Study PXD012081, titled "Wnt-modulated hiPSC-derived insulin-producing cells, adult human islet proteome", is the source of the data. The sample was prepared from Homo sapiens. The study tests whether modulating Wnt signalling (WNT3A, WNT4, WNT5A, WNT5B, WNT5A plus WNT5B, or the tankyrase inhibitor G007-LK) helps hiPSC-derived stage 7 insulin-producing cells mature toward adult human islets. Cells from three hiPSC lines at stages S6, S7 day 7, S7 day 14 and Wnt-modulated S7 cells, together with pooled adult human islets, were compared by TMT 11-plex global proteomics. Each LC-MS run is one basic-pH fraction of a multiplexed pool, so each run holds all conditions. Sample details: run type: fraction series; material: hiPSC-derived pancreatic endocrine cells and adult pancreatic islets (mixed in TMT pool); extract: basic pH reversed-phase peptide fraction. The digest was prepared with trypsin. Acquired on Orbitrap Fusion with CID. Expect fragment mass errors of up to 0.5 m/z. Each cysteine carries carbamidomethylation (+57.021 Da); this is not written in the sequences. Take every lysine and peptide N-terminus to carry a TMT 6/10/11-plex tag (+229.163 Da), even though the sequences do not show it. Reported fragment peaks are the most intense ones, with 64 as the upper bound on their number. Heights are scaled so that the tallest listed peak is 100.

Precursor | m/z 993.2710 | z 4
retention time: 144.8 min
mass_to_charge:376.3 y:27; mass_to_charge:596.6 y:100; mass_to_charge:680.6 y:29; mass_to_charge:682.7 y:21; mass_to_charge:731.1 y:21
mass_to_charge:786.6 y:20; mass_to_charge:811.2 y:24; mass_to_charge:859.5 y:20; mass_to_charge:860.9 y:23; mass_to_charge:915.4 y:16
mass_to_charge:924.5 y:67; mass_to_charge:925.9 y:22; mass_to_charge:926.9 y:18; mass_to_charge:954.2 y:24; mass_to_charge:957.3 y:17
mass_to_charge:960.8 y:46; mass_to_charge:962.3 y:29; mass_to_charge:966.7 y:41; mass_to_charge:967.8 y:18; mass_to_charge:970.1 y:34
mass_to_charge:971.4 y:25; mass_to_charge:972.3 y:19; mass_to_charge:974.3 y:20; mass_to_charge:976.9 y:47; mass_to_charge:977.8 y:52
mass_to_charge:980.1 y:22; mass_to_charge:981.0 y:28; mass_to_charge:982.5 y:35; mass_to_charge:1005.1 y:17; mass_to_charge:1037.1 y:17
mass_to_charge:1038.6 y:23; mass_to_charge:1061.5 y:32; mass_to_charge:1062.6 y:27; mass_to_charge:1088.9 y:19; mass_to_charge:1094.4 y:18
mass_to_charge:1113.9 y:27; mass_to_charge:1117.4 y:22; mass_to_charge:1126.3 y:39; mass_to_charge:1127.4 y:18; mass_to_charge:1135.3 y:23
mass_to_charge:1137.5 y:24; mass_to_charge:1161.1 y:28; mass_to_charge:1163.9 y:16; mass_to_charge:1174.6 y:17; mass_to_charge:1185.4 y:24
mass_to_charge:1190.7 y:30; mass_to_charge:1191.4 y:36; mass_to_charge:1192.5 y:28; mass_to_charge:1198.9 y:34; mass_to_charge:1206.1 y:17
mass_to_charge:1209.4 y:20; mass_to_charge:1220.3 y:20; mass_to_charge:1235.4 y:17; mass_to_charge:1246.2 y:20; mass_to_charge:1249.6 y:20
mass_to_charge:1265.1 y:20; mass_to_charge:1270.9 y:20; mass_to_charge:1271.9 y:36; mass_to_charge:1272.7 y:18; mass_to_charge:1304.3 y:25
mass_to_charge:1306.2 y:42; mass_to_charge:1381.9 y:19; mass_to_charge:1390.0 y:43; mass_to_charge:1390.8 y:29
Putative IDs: {"KFPVFNPATEEELCQVEEGDKEDVDK as its M+1 isotope": "highly likely, 90%"}
Theoretical neutral mass: 3968.0536 Da | Explained intensity: 30% | Protein: Aldehyde dehydrogenase 1A1 (ALDH1A1, P00352) | Species: Homo sapiens | Measured neutral mass: 3969.055 Da (M+1 peak)
Labelled peaks:
  376.3 y1
  1191.4 y6
  811.2 y10^2
  860.9 y11^2
  1005.1 y13^2
  1061.5 y14^2
  1126.3 y15^2
  1190.7 y16^2
  924.5 b12^2
  981.0 b13^2
  1088.9 b22^3
  596.6 b6^2 or y6^2
  1174.6 b16^2 or b6-NH3
  1390.0 y20^2 or b20^2
  1192.5 y6 13C